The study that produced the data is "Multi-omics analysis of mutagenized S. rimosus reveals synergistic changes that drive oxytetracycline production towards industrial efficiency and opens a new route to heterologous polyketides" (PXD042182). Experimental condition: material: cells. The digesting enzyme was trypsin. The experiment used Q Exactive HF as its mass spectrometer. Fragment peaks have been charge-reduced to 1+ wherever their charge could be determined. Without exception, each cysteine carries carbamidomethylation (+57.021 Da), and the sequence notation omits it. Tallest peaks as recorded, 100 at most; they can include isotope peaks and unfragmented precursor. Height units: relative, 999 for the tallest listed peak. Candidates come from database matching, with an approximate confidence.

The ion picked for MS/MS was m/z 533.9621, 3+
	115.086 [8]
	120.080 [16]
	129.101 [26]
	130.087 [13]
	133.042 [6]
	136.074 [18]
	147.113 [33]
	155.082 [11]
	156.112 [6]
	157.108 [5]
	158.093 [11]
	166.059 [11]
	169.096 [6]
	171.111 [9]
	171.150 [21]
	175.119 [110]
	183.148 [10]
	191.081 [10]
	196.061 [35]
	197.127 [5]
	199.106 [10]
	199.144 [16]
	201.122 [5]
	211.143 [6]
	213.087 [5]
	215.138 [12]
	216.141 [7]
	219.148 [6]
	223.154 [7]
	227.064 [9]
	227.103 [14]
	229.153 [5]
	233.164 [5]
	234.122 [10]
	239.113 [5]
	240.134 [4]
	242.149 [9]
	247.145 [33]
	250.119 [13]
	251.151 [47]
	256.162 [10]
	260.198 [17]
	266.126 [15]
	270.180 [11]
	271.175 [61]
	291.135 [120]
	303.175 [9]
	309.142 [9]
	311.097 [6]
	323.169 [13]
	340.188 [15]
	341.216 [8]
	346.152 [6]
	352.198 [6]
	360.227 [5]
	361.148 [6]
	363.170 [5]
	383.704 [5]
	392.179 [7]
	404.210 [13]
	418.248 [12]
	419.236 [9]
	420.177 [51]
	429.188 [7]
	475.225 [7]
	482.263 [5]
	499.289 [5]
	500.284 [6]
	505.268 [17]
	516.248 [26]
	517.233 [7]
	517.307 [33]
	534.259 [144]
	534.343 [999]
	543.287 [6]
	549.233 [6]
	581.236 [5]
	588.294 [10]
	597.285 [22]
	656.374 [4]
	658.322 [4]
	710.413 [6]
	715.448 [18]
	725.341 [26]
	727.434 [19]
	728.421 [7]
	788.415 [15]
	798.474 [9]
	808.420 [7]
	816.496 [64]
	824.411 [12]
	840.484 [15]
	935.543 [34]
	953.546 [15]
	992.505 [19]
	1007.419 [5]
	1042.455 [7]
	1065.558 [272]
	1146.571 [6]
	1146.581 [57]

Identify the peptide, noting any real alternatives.
VVAALPGPAVQGGGGHGR
Probability correct: 99%

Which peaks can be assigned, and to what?
175.12 (y1), 1146.58 (y13), 725.34 (y8), 597.29 (y7), 171.15 (a2), 992.51 (y11), 199.14 (b2), 824.41 (y9), 158.09 (y1-NH3), 270.18 (b3), 341.22 (b4), 157.11 (y1-H2O), 363.17 (y8²⁺)